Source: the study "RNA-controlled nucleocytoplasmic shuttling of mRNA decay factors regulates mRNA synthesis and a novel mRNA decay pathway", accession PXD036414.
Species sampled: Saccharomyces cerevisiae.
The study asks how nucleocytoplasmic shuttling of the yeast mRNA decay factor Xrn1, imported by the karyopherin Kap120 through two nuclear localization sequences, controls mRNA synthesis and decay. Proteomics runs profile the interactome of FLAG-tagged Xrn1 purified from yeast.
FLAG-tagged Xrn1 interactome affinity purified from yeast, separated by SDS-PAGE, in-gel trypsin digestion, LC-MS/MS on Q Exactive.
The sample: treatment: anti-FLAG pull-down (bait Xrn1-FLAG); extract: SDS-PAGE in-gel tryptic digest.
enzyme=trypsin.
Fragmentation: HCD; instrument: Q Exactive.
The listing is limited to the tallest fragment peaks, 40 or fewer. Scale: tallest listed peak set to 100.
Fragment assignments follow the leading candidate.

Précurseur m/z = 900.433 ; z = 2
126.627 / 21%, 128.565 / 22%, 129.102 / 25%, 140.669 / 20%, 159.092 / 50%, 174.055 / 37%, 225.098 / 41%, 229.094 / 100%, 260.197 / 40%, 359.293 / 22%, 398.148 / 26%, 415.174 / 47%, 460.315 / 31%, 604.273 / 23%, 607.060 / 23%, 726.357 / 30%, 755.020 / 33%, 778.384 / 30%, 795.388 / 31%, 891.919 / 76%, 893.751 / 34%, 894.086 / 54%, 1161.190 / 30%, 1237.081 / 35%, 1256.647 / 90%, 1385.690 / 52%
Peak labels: y2 260.20, y4 460.32, y11 1256.65, y12 1385.69, b2 229.09, b3 415.17, y1-H2O 129.10, b3-NH3 398.15, precursor-NH3++ 891.92, imm W 159.09
Proposed peptide: NNWESTNDHIESIIK
Chance of being right: 0.90
Alternatives: none found
Modified residues: none
Calculated mass: 1798.8486 Da
Cleavages seen: 5 of 14
From protein: Endonuclease CUE2 (CUE2, P36075)
Precursor neutral mass: 1798.851 Da
Order taken from the database: S5-E11, S12-I13, I14-K15